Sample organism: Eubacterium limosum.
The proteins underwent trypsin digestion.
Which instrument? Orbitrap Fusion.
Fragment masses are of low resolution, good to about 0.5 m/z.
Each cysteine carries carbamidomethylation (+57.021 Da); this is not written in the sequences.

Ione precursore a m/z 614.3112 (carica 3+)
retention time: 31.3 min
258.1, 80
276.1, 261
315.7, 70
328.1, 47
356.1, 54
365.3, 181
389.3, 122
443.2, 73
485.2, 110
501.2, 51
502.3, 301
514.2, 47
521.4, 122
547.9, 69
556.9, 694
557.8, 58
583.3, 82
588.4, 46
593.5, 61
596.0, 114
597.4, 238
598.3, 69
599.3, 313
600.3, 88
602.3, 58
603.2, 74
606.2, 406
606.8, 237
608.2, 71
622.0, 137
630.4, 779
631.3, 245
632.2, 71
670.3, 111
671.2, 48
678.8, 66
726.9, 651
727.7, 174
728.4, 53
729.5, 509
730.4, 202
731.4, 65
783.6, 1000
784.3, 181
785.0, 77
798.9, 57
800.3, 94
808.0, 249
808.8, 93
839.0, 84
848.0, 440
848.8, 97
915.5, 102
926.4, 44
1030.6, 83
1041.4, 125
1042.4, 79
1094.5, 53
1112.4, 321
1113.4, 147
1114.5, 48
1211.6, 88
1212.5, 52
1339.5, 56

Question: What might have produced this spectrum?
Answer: LIEENPDDDAVQILEK [very strong]

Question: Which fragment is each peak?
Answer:
783.6  b14++
630.4  y5+
556.9  b10++
726.9  b13++
729.5  y6+
848.0  b15++
606.2  b11++
1112.4  b10+
599.3  b5+
502.3  y4+
276.1  y2+
808.0  y14++
631.3  y5+ iso1
597.4  b11-H2O++
730.4  y6+ iso1
365.3  y6++
1113.4  b10+ iso1
622.0  y11++
1041.4  b9+
389.3  y3+
521.4  b9++
485.2  b4+
915.5  y8+
800.3  y7+
600.3  b5+ iso1
1211.6  b11+
839.0  b15-H2O++
1030.6  y9+
258.1  y2-H2O+
1042.4  b9+ iso1
315.7  y5++
547.9  b10-H2O++
678.8  y12++
798.9  y14-H2O++
1339.5  b12+
356.1  b3+
1094.5  b10-H2O+
1212.5  b11+ iso1
926.4  b8+

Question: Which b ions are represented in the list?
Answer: b3, b4, b5, b8, b9, b10, b11, b12, b13, b14 and b15.

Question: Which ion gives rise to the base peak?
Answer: At m/z 783.6: b14++, corresponding to the first 14 residues (LIEENPDDDAVQIL), charge 2+.

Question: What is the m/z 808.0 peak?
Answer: mz=808.0; ion=y14++; description=the last 14 residues (EENPDDDAVQILEK), charge 2+

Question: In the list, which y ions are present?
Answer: y2, y3, y4, y5, y6, y7, y8, y9, y11, y12 and y14.